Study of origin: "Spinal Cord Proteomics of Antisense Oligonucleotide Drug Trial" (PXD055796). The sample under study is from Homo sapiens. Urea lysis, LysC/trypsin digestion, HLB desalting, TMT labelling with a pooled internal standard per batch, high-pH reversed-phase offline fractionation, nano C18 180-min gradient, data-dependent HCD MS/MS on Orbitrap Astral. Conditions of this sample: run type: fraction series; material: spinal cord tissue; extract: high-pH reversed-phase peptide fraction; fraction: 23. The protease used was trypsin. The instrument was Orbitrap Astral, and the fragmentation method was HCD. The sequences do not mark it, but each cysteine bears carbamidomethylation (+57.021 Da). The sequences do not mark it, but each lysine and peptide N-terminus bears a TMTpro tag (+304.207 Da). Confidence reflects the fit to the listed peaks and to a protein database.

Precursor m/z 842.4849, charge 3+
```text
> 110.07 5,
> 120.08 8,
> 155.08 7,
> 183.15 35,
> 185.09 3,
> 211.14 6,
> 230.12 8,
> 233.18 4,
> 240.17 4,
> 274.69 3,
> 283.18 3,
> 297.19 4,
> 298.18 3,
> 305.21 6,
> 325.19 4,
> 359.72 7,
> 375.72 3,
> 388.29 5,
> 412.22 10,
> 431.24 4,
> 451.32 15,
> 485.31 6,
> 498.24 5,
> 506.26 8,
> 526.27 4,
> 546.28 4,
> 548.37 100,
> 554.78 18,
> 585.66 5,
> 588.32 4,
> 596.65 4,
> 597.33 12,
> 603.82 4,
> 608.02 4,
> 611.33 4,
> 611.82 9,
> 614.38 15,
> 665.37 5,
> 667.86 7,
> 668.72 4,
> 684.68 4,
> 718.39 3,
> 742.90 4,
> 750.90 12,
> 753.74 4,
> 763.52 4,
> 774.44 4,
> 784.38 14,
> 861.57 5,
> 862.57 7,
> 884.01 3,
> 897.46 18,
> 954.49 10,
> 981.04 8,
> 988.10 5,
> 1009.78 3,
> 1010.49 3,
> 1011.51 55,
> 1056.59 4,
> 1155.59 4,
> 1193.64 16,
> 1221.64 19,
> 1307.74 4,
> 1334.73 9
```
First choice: GSYGDLGGPIITTQVTIPK (prob. 0.99)
Precursor error: -2.7 ppm | Intensity explained: 54% | Cleavages seen: 9 of 18 | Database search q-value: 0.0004 | Neutral mass: 2524.433 Da
Explained peaks:
  451.32 y1
  548.37 y2
  274.69 y2++
  861.57 y5
  784.38 b5
  897.46 b6
  954.49 b7
  1011.51 b8
  1221.64 b10
  1334.73 b11
  1193.64 a10
  155.08 GP internal
  183.15 PI-CO internal
  211.14 PI internal
  325.19 LGGP internal
  305.21 intact tag